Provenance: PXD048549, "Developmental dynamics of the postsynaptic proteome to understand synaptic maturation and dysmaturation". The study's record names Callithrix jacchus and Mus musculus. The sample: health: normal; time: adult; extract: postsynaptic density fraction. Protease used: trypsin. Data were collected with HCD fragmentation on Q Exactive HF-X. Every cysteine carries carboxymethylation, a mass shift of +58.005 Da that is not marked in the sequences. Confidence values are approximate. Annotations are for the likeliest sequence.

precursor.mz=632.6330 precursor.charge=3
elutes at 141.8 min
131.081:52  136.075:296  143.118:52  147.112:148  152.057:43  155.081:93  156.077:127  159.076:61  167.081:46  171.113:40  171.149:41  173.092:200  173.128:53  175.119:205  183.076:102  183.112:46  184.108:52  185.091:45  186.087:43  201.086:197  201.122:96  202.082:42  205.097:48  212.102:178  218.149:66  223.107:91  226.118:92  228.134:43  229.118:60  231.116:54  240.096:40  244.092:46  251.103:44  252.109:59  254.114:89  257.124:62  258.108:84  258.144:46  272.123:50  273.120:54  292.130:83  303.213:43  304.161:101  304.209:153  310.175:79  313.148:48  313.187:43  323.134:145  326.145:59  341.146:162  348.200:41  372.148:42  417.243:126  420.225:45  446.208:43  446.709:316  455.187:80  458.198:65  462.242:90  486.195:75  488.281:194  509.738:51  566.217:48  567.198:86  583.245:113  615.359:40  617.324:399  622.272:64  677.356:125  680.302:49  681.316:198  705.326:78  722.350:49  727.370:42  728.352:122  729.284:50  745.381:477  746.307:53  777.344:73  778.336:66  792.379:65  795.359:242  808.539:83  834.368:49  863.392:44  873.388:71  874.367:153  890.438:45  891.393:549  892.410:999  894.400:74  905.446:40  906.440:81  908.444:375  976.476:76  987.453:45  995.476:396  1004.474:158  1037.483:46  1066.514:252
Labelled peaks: y1 (147.11) | y2 (310.18) | y5 (681.32) | y6 (795.36) | y7 (892.41) | y7 2+ (446.71) | b2 (212.10) | b4 (462.24) | b6 (705.33) | b7 (834.37) | b8 (891.39) | b9 (1004.47) | y3-H2O (420.23) | y6-H2O (777.34) | y6-NH3 (778.34) | b8-H2O (873.39) | b8-NH3 (874.37) | b9-NH3 (987.45) | a2 (184.11) | a8 (863.39) | a9 (976.48) | internal PNN (326.15) | internal PLH (348.20) | internal NEQ (372.15) | internal PNNE (455.19) | internal NNEQ (486.20) | internal PNNEQ (583.25) | internal PNNEQY (746.31) | immonium Y (136.08)
Best match: NPLHNEEGLPNNEQYK
Confidence in the match: high, 99%
Chemical formula: C81H122N24O29 | Theoretical neutral mass: 1894.8810 Da | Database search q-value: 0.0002 | Protein match: Glutamate receptor (GRIN2A, U3D564) | Location: 1170-1185 | Protein's organism: Callithrix jacchus | Measured neutral mass: 1894.877 Da